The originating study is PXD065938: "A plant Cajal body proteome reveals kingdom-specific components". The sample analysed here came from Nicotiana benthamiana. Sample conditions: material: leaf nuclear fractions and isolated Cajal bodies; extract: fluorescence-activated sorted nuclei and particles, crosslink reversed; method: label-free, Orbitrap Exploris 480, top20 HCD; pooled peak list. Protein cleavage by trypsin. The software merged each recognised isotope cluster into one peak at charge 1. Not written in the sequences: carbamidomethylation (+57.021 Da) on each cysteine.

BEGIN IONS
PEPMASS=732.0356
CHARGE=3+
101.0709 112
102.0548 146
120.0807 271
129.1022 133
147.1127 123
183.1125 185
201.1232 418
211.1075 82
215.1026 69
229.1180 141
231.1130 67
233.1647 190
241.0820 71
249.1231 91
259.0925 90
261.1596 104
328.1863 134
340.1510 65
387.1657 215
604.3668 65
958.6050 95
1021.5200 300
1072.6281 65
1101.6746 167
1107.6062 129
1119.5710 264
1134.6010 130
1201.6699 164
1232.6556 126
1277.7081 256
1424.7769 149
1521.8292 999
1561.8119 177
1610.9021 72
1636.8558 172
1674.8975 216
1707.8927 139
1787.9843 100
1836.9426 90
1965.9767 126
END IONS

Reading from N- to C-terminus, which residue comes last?
Lysine (K).

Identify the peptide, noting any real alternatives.
EVEEADPFGLDQFLTEVKK
Certainty: 0.99
Other possibilities: none in contention

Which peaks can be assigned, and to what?
147.1127 y1 +K
604.3668 y5
1107.6062 y9
1277.7081 y11 +GL
1424.7769 y12 +F
1521.8292 y13 +P
1636.8558 y14 +D
1707.8927 y15 +A
1836.9426 y16 +E
1965.9767 y17 +E
229.1180 b2 +EV
129.1022 y1-H2O
211.1075 b2-H2O
340.1510 b3-H2O
102.0548 a1
201.1232 a2
233.1647 internal-FL-CO
241.0820 internal-EE-H2O
259.0925 internal-EE
261.1596 internal-FL
101.0709 Imm-Q
120.0807 Imm-F

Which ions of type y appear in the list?
y1, y5, y9, y11, y12, y13, y14, y15, y16 and y17.

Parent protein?
SNW/SKI-interacting protein-like (LOC104225855, A0A1U7WN00, Nicotiana sylvestris), residues 535 to 553; the same sequence is also encoded elsewhere (other genes: 3).